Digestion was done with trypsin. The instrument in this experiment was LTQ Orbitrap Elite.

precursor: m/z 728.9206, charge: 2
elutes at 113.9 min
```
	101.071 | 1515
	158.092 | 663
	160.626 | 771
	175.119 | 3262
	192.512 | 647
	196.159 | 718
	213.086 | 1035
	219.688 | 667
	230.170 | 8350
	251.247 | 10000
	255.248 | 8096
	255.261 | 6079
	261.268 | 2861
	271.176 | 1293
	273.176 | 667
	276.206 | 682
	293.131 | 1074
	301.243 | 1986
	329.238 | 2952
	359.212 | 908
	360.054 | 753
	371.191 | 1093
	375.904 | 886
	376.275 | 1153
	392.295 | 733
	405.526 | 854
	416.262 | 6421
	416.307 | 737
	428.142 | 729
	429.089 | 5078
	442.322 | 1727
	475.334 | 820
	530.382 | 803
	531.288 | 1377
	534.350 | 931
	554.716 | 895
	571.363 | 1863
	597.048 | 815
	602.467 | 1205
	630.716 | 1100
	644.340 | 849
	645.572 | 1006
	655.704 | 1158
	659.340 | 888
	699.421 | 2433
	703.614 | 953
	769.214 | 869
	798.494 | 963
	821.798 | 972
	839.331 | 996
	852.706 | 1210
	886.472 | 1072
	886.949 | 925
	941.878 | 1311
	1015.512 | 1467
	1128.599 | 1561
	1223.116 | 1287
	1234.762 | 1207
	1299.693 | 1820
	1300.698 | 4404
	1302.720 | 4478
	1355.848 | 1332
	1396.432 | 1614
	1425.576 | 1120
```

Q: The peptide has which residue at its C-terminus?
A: R, that is, arginine.

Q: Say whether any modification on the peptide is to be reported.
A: Yes, it carries a TMT 6/10/11-plex tag on the N-terminus.

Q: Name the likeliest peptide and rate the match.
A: [TMT6plex]-VLEQVQDQLR
Reliability: 99%

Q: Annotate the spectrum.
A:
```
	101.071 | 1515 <Imm-Q>
	158.092 | 663 <y1-NH3>
	160.626 | 771 <n/a>
	175.119 | 3262 <y1>
	192.512 | 647 <n/a>
	196.159 | 718 <n/a>
	213.086 | 1035 <n/a>
	219.688 | 667 <n/a>
	230.170 | 8350 <intact tag>
	251.247 | 10000 <n/a>
	255.248 | 8096 <n/a>
	255.261 | 6079 <n/a>
	261.268 | 2861 <n/a>
	271.176 | 1293 <y2-NH3>
	273.176 | 667 <n/a>
	276.206 | 682 <n/a>
	293.131 | 1074 <n/a>
	301.243 | 1986 <a1>
	329.238 | 2952 <b1>
	359.212 | 908 <n/a>
	360.054 | 753 <n/a>
	371.191 | 1093 <int(LEQ)>
	375.904 | 886 <n/a>
	376.275 | 1153 <n/a>
	392.295 | 733 <n/a>
	405.526 | 854 <n/a>
	416.262 | 6421 <y3>
	416.307 | 737 <n/a>
	428.142 | 729 <n/a>
	429.089 | 5078 <n/a>
	442.322 | 1727 <b2>
	475.334 | 820 <n/a>
	530.382 | 803 <n/a>
	531.288 | 1377 <y4>
	534.350 | 931 <n/a>
	554.716 | 895 <n/a>
	571.363 | 1863 <b3>
	597.048 | 815 <n/a>
	602.467 | 1205 <n/a>
	630.716 | 1100 <n/a>
	644.340 | 849 <n/a>
	645.572 | 1006 <n/a>
	655.704 | 1158 <n/a>
	659.340 | 888 <y5>
	699.421 | 2433 <b4>
	703.614 | 953 <n/a>
	769.214 | 869 <n/a>
	798.494 | 963 <b5>
	821.798 | 972 <n/a>
	839.331 | 996 <n/a>
	852.706 | 1210 <n/a>
	886.472 | 1072 <y7>
	886.949 | 925 <n/a>
	941.878 | 1311 <n/a>
	1015.512 | 1467 <y8>
	1128.599 | 1561 <y9>
	1223.116 | 1287 <n/a>
	1234.762 | 1207 <n/a>
	1299.693 | 1820 <n/a>
	1300.698 | 4404 <n/a>
	1302.720 | 4478 <n/a>
	1355.848 | 1332 <n/a>
	1396.432 | 1614 <n/a>
	1425.576 | 1120 <n/a>
```

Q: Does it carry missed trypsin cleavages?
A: Zero missed sites.